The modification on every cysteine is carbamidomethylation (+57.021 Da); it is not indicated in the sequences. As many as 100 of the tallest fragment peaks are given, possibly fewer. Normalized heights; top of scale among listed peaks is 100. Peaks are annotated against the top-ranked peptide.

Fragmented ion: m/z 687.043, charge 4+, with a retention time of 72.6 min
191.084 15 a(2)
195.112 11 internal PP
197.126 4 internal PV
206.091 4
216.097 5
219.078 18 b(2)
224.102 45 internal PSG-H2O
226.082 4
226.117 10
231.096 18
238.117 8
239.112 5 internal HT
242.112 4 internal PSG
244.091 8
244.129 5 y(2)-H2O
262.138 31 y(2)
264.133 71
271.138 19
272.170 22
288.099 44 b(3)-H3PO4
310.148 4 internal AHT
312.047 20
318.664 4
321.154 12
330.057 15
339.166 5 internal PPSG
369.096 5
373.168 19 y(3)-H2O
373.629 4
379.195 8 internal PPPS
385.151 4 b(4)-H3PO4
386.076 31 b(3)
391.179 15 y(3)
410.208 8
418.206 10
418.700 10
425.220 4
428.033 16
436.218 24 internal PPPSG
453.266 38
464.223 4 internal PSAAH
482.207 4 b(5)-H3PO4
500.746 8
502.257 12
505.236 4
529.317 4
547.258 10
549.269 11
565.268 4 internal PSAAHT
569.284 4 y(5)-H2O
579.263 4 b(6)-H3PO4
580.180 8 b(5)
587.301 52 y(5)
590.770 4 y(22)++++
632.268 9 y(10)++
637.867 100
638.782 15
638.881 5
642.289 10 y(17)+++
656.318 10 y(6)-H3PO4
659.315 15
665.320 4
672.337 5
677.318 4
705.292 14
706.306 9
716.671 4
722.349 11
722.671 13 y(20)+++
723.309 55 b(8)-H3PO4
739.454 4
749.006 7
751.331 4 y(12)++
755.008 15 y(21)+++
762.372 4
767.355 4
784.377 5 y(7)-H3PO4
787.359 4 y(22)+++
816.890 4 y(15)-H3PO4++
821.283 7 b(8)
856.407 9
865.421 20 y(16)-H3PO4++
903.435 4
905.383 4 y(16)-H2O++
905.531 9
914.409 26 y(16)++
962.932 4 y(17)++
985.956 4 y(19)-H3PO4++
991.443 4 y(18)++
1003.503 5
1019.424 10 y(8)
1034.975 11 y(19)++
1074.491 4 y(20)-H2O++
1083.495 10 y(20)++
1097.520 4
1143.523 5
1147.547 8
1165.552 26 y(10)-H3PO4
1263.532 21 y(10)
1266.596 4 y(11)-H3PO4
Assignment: M[+15.9949]AS[+79.9663]PPPSGPPSAAHTPFHQS[+79.9663]PVEDK, 99%
Mods: oxidation on M1, phosphorylation on S3 and phosphorylation on S20 | Chemical formula: C113H171N31O43P2S | Calculated mass: 2744.1343 Da | Share of listed intensity explained: 52% | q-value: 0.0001 | Neutral mass: 2744.143 Da | Order not fixed by the main ion series: M1-A2, P10-A13, H14-T15, P16-F17, H18-S20, P21-V22, D24-K25

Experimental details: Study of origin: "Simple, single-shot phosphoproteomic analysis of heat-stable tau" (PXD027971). The study covers Macaca mulatta and Rattus norvegicus. Heat-stable (boiled, high salt, beta-mercaptoethanol) brain lysate; DTT or TCEP reduction, iodoacetamide alkylation, trypsin digestion, C18 desalting; total or TiO2-enriched phosphopeptides; nanoAcquity C18 140 min gradient, Q Exactive Plus, top-20 DDA HCD. Proteins were proteolysed with trypsin.